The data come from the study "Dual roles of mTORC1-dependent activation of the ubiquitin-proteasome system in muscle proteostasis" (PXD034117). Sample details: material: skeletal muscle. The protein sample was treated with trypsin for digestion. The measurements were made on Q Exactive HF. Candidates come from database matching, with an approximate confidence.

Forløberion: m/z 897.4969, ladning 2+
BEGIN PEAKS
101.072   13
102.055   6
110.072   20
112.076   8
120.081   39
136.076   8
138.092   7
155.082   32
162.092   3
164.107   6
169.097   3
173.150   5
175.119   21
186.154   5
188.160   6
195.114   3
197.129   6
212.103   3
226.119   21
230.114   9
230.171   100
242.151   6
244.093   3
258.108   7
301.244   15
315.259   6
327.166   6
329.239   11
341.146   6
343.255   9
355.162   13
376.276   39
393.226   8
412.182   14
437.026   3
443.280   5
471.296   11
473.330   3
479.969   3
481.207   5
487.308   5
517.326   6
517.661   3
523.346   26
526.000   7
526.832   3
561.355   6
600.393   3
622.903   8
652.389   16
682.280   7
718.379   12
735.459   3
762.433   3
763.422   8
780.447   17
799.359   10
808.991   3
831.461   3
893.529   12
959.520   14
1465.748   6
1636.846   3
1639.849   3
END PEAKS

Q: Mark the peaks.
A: 175.119 y1 | 393.226 y3 | 1465.748 y12 | 329.239 b1 | 718.379 b4 | 831.461 b5 | 959.520 b6 | 301.244 a1 | 101.072 immonium Q | 102.055 immonium E | 120.081 immonium F | 230.171 whole tag

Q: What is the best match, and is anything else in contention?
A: [+229.1629]-VC[+57.0215]TQLQVLTEAFR, 99%